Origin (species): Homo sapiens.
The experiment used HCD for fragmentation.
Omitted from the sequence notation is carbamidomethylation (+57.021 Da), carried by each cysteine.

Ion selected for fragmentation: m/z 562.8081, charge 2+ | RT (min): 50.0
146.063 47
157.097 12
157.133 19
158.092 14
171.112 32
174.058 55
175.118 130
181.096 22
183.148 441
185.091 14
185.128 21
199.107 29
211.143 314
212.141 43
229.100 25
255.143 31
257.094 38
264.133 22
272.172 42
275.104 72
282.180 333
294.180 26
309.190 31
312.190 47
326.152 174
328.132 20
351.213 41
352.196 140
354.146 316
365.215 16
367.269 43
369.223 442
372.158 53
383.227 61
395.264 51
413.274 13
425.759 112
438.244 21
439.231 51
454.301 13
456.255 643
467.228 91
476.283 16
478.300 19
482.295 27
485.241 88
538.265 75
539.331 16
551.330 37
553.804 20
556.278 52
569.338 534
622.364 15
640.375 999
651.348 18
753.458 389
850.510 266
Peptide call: [+42.0106]-MTPLALSPPR
Confidence: 99%
Modified residues: acetylation on the N-terminus; Monoisotopic mass: 1123.6060 Da; Matched intensity: 94%; Cleavages seen: 9 of 9; Protein: Sex comb on midleg-like protein 4 (SCML4, Q8N228); Protein positions: 59-68; Protein's organism: Homo sapiens; Neutral mass: 1123.602 Da; Residues the ladder does not order: none
Peaks accounted for: 146.063 a1, 157.097 internal SP-28, 157.133 internal LA-28, 158.092 y1-17, 171.112 internal TP-28, 174.058 b1, 175.118 y1, 181.096 internal TP-18, 183.148 internal PL-28, 185.091 internal SP, 185.128 internal LA, 199.107 internal TP, 211.143 internal PL, 255.143 y2-17, 257.094 b2-18, 272.172 y2, 275.104 b2, 282.180 internal PLA, 294.180 internal TPL-18, 312.190 internal TPL, 351.213 y3-18, 352.196 y3-17, 354.146 b3-18, 369.223 y3, 372.158 b3, 383.227 internal TPLA, 395.264 internal PLAL, 425.759 y8(2+), 438.244 y4-18, 439.231 y4-17, 456.255 y4, 467.228 b4-18, 476.283 y9(2+), 482.295 internal PLALS, 485.241 b4, 538.265 b5-18, 551.330 y5-18, 553.804 parent-18(2+), 556.278 b5, 569.338 y5, 622.364 y6-18, 640.375 y6, 651.348 b6-18, 753.458 y7, 850.510 y8